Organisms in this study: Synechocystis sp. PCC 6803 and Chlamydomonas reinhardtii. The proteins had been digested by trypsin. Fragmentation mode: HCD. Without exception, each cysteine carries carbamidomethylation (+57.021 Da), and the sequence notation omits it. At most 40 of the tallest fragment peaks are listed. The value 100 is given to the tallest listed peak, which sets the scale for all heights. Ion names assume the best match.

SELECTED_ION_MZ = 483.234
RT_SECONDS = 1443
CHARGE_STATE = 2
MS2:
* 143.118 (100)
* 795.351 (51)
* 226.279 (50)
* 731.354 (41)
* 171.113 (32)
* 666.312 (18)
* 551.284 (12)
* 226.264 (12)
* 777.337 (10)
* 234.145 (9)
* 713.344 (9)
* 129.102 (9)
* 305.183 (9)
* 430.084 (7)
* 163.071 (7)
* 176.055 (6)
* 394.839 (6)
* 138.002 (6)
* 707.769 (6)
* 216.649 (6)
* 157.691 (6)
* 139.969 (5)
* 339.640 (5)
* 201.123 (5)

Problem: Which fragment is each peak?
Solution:
234.15 y(2) +SK
305.18 y(3) +A
551.28 y(5) +VM[Oxidation]
666.31 y(6) +D
795.35 y(7) +E
171.11 b(2) +AV
129.10 y(1)-H2O
731.35 y(7)-CH4SO
777.34 y(7)-H2O
143.12 a(2)

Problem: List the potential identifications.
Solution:
1. AVEDVM[Oxidation]ASK | near certain, 99%

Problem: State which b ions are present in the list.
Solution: b2.